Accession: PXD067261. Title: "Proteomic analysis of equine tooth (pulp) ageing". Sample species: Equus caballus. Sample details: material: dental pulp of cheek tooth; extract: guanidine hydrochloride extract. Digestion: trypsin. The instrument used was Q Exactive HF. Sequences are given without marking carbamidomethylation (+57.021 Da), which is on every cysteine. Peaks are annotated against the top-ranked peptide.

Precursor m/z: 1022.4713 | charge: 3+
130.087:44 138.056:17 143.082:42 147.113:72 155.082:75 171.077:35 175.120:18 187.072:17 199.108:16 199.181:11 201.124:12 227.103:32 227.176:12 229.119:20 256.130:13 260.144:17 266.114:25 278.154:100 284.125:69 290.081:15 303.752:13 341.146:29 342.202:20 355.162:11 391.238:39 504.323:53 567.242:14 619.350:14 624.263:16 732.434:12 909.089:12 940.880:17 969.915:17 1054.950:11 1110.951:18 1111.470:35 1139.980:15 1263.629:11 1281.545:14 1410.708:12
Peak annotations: y1 +K 147.11 | y2 +M 278.15 | y3 +I 391.24 | y4 +I 504.32 | y5 +D 619.35 | y6 +L 732.43 | y10 1263.63 | b2 +GP 155.08 | b3 +E 284.13 | b4 +G 341.15 | b6 +P[Oxidation]P[Oxidation] 567.24 | b7 +G 624.26 | b21^2 1110.95 | b24^2 +ILD 1281.55 | y1-17 130.09 | y2-18 260.14 | b3-18 266.11 | a3 256.13 | GP[Oxidation]-28 internal 143.08 | GP[Oxidation] internal 171.08 | EG internal 187.07 | PE-28 internal 199.11 | IL-28 internal 199.18 | LD-28 internal 201.12 | PE internal 227.10 | IL internal 227.18 | LD internal 229.12 | EC internal 290.08 | ILD internal 342.20
Assignment: GPEGP[Oxidation]P[Oxidation]GPP[Oxidation]GP[Oxidation]P[Oxidation]GRPEMDECEILDIIMK - 15%; else GPEGP[Oxidation]P[Oxidation]GP[Oxidation]P[Oxidation]GPP[Oxidation]GRPEMDECEILDIIMK - 15%
Positional isomers that this scan does not fully resolve.